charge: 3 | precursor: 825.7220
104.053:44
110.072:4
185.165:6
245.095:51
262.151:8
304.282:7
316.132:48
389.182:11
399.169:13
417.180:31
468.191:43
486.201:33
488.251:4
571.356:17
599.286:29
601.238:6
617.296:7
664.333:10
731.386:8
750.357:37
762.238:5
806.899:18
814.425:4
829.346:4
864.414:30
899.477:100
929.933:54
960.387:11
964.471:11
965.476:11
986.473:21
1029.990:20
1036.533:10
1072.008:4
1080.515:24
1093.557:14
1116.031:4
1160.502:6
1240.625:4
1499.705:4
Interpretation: (ac)-AMATSLMDIGDSFGHPAC(cam)PLVSR [very high]
Modified residues: acetylation on the N-terminus and carbamidomethylation on C18
Formula: C105H167N29O34S3
Calculated monoisotopic mass: 2474.1392 Da
Error: +2.0 ppm
Explained intensity: 84%
Protein: Zinc finger MYM-type protein 5 (ZMYM5, Q9UJ78)
Organism: Homo sapiens
Measured neutral mass: 2474.144 Da
Residues whose order the peaks leave open: A1-M2, G10-D11, P16-A17, P19-V21, S22-R23
Peak identities:
104.053:44 = imm M
110.072:4 = imm H
185.165:6 = n/a
245.095:51 = b2
262.151:8 = y2
304.282:7 = n/a
316.132:48 = b3
389.182:11 = n/a
399.169:13 = b4-H2O
417.180:31 = b4
468.191:43 = n/a
486.201:33 = b5-H2O
488.251:4 = n/a
571.356:17 = y5
599.286:29 = b6-H2O
601.238:6 = n/a
617.296:7 = b6
664.333:10 = y12(2+)
731.386:8 = y6
750.357:37 = y14(2+)
762.238:5 = n/a
806.899:18 = y15(2+)
814.425:4 = n/a
829.346:4 = n/a
864.414:30 = y16(2+)
899.477:100 = y8
929.933:54 = y17(2+)
960.387:11 = n/a
964.471:11 = n/a
965.476:11 = n/a
986.473:21 = y18(2+)
1029.990:20 = y19(2+)
1036.533:10 = y9
1072.008:4 = y20-NH3(2+)
1080.515:24 = y20(2+)
1093.557:14 = y10
1116.031:4 = y21(2+)
1160.502:6 = n/a
1240.625:4 = y11
1499.705:4 = y14

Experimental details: organism=Homo sapiens. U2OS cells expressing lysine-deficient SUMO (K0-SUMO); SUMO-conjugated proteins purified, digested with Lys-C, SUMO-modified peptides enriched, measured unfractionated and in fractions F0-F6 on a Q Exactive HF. Experimental condition: strain: U2OS; material: cells; extract: SUMO-modified peptides enriched; method: Q Exactive HF, fractionated; fraction: fraction 5. The peptide ions were fragmented by HCD.